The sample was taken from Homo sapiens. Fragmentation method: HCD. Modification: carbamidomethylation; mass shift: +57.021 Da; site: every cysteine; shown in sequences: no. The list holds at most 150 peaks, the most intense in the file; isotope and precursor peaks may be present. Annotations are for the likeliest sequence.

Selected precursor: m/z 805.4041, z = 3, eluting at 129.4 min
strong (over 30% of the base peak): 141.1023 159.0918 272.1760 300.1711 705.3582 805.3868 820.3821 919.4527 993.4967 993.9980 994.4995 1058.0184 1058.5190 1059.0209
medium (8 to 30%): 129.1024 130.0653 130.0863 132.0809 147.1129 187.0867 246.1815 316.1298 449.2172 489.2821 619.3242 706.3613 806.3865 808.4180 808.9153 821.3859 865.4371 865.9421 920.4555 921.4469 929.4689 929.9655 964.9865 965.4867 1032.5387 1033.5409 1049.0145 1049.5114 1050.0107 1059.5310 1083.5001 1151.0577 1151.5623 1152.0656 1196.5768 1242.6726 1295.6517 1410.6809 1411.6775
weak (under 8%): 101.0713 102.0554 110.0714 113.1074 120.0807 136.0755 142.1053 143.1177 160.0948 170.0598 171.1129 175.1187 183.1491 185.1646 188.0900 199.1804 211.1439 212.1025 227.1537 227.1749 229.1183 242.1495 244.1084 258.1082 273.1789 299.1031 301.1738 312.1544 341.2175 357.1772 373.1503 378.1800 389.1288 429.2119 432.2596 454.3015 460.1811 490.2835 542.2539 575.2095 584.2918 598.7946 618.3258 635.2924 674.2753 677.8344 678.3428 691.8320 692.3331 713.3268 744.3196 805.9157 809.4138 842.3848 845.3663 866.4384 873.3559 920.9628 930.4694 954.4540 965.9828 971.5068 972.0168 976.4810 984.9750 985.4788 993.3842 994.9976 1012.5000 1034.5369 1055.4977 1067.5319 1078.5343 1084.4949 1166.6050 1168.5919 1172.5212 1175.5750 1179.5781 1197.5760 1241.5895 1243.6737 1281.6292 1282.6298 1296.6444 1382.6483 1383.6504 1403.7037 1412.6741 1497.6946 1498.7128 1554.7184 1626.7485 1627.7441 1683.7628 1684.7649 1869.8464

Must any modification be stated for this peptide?
No.

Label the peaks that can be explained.
y1 (147.1129), y2 (246.1815), y3 (432.2596), y4 (489.2821), y5 (618.3258), y6 (705.3582), y7 (820.3821), y8 (919.4527), y9 (1032.5387), y11 (1242.6726), y14(2+) (808.4180), y15(2+) (865.4371), y16(2+) (929.4689), y17(2+) (964.9865), y18(2+) (993.4967), y19(2+) (1058.0184), y20(2+) (1151.0577), b2 (300.1711), b3 (429.2119), b9 (1012.5000), b10 (1172.5212), b11(2+) (635.2924), b12(2+) (691.8320), y1-H2O (129.1024), y1-NH3 (130.0863), y18-NH3(2+) (984.9750), y19-H2O(2+) (1049.0145), b17-H2O(2+) (954.4540), a2 (272.1760), internal PL-CO (183.1491), internal LL-CO (199.1804), internal PL (211.1439), internal LL (227.1749), internal GW (244.1084), internal EGA (258.1082), internal WE (316.1298), internal WEG (373.1503), internal DSEG (389.1288), internal SEGW (460.1811), imm Q (101.0713), imm E (102.0554), imm W (159.0918), imm W+i (160.0948), a2+i (273.1789), b2+i (301.1738), y4+i (490.2835), b12(2+)+i (692.3331), y6+i (706.3613), y14(2+)+i (808.9153), y14(2+)+2i (809.4138), y7+i (821.3859), y15(2+)+i (865.9421), y15(2+)+2i (866.4384), y8+i (920.4555), y16(2+)+i (929.9655), y16(2+)+2i (930.4694), y17(2+)+i (965.4867), y17(2+)+2i (965.9828), y18-NH3(2+)+i (985.4788), y18(2+)+i (993.9980), y18(2+)+2i (994.4995), y18(2+)+3i (994.9976), y9+i (1033.5409), y9+2i (1034.5369), y19-H2O(2+)+i (1049.5114), y19-H2O(2+)+2i (1050.0107), y19(2+)+i (1058.5190), y19(2+)+2i (1059.0209), y19(2+)+3i (1059.5310), y20(2+)+i (1151.5623), y20(2+)+2i (1152.0656), y11+i (1243.6737)

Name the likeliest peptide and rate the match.
LWEGAQNGRCPLLVDSEGWVK
Posterior probability: 99%

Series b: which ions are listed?
b2, b3, b9, b10, b11 and b12.

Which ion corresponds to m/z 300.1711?
The signal at m/z 300.1711 is annotated b2: the first 2 residues (LW), charge 1+.

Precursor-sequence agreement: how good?
The error is +2.3 ppm relative to the theoretical m/z of 805.4022.